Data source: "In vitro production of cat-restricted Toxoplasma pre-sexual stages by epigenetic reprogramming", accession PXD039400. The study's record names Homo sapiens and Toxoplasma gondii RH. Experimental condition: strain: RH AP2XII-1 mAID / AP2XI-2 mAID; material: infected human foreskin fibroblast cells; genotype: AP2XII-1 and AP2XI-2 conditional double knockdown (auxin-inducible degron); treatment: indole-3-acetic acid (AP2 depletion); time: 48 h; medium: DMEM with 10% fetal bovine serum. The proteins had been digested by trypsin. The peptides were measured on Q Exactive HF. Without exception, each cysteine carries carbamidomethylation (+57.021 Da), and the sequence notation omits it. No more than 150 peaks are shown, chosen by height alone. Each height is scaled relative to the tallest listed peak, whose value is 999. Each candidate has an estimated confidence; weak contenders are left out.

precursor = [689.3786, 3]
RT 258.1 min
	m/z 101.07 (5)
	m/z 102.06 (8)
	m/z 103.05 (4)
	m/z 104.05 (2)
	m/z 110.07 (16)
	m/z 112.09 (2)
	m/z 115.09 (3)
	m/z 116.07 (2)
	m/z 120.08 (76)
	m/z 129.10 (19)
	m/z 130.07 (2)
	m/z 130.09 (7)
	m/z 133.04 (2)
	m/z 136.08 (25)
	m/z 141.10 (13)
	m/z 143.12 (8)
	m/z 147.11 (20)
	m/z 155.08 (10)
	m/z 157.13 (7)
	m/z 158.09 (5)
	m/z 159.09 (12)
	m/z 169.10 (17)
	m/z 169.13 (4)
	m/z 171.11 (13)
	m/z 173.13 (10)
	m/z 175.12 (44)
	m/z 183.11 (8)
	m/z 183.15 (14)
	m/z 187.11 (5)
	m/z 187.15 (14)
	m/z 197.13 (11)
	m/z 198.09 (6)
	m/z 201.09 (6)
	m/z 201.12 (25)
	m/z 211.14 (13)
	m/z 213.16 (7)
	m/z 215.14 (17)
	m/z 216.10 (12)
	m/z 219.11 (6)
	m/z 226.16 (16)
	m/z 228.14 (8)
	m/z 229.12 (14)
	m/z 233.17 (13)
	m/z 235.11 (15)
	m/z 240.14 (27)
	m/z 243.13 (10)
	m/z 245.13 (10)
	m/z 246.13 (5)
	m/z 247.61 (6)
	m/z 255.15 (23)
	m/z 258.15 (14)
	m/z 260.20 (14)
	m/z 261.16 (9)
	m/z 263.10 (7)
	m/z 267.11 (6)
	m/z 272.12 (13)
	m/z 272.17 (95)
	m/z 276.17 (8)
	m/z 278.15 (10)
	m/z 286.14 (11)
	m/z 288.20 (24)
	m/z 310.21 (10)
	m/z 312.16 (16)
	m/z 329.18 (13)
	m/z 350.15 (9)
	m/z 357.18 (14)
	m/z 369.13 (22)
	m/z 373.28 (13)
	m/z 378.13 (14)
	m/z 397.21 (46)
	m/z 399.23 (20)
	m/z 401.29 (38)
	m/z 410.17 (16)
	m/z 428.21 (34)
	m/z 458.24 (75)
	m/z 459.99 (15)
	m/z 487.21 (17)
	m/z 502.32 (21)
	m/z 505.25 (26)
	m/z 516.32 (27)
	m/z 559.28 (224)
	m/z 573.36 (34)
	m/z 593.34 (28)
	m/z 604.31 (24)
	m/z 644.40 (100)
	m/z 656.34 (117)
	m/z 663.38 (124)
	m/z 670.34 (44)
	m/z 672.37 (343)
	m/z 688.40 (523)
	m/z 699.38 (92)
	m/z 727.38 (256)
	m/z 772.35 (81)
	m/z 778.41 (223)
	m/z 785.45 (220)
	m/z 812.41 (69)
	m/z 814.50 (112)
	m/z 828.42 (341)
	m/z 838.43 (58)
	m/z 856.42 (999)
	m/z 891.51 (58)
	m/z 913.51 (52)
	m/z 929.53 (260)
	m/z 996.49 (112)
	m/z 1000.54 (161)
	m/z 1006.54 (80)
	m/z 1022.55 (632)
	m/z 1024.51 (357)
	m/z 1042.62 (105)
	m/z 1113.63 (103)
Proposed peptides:
1. RLEEAGAEPALDGLAAELLK - 99%
Modified residues: none
Chemical formula: C90H152N24O31
Calculated mass: 2065.1055 Da
Precursor mass error: +4.1 ppm
Matched intensity: 45%
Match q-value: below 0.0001
Taxon: Toxoplasma gondii
Order not fixed by the main ion series: R1-E3, E4-G6, G13-L14
Assignments: 147.11 y1; 260.20 y2; 373.28 y3; 187.15 y3++; 502.32 y4; 573.36 y5; 644.40 y6; 814.50 y8; 929.53 y9; 1042.62 y10; 1113.63 y11; 399.23 b3; 656.34 b6; 727.38 b7; 856.42 b8; 1024.51 b10; 129.10 y1-H2O; 130.09 y1-NH3; 838.43 b17-H2O++; 699.38 a7; 828.42 a8; 141.10 internal PA-CO; 143.12 internal GL-CO; 169.10 internal PA; 171.11 internal GL; 201.09 internal EA; 201.12 internal LD-CO; 215.14 internal LE-CO; 229.12 internal LD; 243.13 internal LE; 272.12 internal AAE; 286.14 internal LDG; 357.18 internal ALDG; 397.21 internal PALD; 102.06 immonium E; 112.09 immonium R-NH3